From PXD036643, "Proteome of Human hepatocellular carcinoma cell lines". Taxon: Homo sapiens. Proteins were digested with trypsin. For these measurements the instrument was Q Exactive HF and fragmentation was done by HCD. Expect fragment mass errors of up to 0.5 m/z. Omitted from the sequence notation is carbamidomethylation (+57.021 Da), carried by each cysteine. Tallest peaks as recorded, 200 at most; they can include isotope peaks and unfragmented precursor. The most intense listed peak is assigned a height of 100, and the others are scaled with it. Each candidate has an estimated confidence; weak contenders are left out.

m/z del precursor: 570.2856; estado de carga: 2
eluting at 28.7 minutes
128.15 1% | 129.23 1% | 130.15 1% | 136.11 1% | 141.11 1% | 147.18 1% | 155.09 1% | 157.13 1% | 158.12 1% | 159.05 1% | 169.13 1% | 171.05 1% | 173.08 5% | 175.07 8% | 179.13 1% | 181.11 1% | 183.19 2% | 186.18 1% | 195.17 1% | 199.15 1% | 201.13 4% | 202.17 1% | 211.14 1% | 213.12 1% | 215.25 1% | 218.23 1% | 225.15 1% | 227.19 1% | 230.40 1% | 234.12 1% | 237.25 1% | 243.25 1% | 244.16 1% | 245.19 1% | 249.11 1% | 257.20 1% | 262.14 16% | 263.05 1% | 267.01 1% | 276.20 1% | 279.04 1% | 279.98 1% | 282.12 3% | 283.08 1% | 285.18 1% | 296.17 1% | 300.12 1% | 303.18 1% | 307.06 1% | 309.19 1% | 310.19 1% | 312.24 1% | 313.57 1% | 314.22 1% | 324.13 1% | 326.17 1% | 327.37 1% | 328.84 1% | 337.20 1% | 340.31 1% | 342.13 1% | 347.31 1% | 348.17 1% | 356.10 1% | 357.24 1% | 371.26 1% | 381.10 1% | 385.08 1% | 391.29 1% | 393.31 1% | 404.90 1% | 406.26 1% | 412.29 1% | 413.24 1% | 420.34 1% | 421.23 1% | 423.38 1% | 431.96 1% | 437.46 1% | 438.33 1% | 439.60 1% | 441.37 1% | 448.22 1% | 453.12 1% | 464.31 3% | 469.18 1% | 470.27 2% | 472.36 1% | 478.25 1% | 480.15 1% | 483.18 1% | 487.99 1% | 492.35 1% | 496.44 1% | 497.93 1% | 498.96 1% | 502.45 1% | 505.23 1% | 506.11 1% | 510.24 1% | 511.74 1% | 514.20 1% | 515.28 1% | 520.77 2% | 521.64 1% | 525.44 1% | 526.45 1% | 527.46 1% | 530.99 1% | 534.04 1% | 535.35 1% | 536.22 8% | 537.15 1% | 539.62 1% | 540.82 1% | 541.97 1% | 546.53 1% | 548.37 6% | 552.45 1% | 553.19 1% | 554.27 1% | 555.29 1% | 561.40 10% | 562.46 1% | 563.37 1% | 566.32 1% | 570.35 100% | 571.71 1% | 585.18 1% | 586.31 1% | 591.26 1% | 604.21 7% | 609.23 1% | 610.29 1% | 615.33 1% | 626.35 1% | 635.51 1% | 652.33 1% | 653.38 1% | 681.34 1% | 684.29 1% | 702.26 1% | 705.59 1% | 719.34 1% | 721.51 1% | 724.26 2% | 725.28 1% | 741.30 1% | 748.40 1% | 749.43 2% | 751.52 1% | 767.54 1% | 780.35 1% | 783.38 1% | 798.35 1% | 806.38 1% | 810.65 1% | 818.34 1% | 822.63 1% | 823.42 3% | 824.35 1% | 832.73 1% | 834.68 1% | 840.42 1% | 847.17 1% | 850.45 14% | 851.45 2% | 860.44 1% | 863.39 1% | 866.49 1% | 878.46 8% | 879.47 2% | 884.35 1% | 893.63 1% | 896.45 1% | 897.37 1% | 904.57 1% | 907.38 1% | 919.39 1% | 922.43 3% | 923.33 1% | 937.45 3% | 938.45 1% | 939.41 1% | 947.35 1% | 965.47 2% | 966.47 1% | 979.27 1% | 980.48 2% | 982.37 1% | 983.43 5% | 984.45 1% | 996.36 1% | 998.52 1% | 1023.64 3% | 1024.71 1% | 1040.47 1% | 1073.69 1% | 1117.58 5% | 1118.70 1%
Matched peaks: 175.07 y1; 262.14 y2; 505.23 y4; 604.21 y5; 741.30 y6; 840.42 y7; 939.41 y8; 470.27 y8++; 1040.47 y9; 520.77 y9++; 201.13 b2; 536.22 b5; 749.43 b7; 878.46 b8; 965.47 b9; 244.16 y2-H2O; 724.26 y6-NH3; 823.42 y7-NH3; 922.43 y8-NH3; 511.74 y9-H2O++; 183.19 b2-H2O; 282.12 b3-H2O; 860.44 b8-H2O; 173.08 a2; 937.45 a9; 561.40 precursor-H2O++; 506.11 y4 iso1; 537.15 b5 iso1; 725.28 y6-NH3 iso1; 824.35 y7-NH3 iso1; 879.47 b8 iso1; 923.33 y8-NH3 iso1; 966.47 b9 iso1
Suggested sequence: VTVVDVNESR + a sodium ion in place of a proton (+21.982 Da) (site open)
Estimated probability: 90%
Protein: UDP-glucose 6-dehydrogenase (UGDH, O60701)
Position in protein: 32-41
Neutral mass: 1138.557 Da